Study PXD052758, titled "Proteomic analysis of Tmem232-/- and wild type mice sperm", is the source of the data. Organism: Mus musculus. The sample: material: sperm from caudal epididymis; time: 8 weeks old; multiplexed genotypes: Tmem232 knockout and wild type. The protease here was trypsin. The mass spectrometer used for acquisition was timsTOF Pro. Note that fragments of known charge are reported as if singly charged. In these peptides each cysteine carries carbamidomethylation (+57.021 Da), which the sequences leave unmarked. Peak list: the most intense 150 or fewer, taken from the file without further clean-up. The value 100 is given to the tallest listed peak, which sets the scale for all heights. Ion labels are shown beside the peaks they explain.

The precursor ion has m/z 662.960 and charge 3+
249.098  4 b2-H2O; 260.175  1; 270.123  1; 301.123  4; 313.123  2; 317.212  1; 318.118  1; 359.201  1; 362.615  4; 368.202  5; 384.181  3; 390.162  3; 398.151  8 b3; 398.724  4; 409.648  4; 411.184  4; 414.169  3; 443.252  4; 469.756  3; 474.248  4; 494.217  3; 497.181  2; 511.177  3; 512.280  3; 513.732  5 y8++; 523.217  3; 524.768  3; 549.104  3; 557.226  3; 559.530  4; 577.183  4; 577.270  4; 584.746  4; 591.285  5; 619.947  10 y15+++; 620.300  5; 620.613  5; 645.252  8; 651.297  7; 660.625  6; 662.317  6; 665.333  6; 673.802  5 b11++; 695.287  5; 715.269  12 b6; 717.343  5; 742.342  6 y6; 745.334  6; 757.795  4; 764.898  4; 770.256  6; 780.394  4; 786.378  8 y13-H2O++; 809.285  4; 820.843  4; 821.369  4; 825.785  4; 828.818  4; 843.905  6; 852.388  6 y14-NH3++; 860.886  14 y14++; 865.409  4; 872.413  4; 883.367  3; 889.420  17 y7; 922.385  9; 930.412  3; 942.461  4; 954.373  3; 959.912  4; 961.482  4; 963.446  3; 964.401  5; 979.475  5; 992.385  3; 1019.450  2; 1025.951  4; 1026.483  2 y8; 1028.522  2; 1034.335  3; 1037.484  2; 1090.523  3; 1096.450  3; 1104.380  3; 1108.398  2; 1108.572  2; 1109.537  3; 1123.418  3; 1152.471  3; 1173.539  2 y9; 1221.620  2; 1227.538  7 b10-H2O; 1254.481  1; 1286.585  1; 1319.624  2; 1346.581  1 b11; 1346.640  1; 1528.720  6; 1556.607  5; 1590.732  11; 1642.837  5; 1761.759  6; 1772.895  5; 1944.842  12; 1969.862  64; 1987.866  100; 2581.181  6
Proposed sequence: EHMTTN[+0.9840]VFHFTFMSEK
Match confidence: high, 95%
PTMs: deamidation on N6; Calculated mass: 1985.8652 Da; Intensity explained: 17%; Bond coverage: 9 of 15; Residues the ladder does not order: T4-N6, F12-K16